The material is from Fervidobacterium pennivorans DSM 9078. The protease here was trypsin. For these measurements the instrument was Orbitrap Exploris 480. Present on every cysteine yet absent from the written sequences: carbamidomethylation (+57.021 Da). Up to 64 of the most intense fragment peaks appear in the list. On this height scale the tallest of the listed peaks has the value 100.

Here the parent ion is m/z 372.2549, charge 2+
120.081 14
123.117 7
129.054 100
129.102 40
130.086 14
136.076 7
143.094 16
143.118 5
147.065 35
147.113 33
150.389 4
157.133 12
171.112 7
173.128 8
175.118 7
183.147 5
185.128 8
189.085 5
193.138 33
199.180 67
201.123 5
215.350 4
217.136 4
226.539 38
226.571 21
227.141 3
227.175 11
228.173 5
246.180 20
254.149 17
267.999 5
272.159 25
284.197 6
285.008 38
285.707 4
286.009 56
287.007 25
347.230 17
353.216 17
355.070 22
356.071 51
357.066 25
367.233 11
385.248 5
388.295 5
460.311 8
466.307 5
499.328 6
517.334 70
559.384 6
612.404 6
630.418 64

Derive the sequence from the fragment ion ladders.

In neutral form, the 2+ precursor at m/z 372.2549 has a mass of 742.495 Da.

Take water plus a proton (19.018) as the start and read the y series from the C-terminus:
y1 147.113: +128.095 = K
y2 246.180: +99.067 = V
y3 347.230: +101.050 = T
y4 460.311: +113.081 = L/I
y5 517.334: +57.023 = G
y6 630.418: +113.084 = L/I
Interval from the last y ion to the full peptide (MH+): 113.08 = L/I

b ladder as read from the N-terminus, with a proton (1.007) as the base:
b2 227.175: +226.168 = perhaps L/I + L/I
b3 284.197: +57.022 = G

The sequence assigned to this spectrum is ILGLTVK, and its computed mass is 742.495 Da. Caveat: nothing in these steps tells L from I.

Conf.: high, 99%
Annotation: y1-H2O = 129.102, y1-NH3 = 130.086, y1 = 147.113, a2 = 199.180, b2 = 227.175, y2-H2O = 228.173, y2 = 246.180, int GLT-H2O = 254.149, int GLT = 272.159, b3 = 284.197, y3 = 347.230, y4 = 460.311, y5-H2O = 499.328, y5 = 517.334, y6-H2O = 612.404, y6 = 630.418